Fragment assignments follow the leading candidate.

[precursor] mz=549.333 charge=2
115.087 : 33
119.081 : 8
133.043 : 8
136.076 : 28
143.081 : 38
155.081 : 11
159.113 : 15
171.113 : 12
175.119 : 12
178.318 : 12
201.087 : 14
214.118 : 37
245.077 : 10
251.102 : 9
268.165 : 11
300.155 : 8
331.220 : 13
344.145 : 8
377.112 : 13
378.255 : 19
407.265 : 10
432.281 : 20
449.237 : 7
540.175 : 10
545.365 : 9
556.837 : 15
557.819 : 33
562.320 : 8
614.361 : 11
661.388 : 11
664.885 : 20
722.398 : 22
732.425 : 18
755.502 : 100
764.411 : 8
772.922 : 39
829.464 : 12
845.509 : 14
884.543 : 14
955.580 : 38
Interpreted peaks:
- y4, 432.281
- y5 +I, 545.365
- y7 +PL, 755.502
- y7^2+, 378.255
- y8 +E, 884.543
- y9 +A, 955.580
- b1 +(carb)-V, 143.081
- b2 +A, 214.118
- a1, 115.087
- internal AE, 201.087
Interpretation: (carb)-VAEPLITLAK - fair, 80%
Observed mass: 1096.651 Da

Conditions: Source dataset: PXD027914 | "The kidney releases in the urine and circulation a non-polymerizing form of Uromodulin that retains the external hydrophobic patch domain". Recorded for this sample: organism: Homo sapiens; method: Orbitrap Fusion Lumos, trypsin digest, EThcD. Digestion of the proteins employed trypsin. Dissociation method: HCD.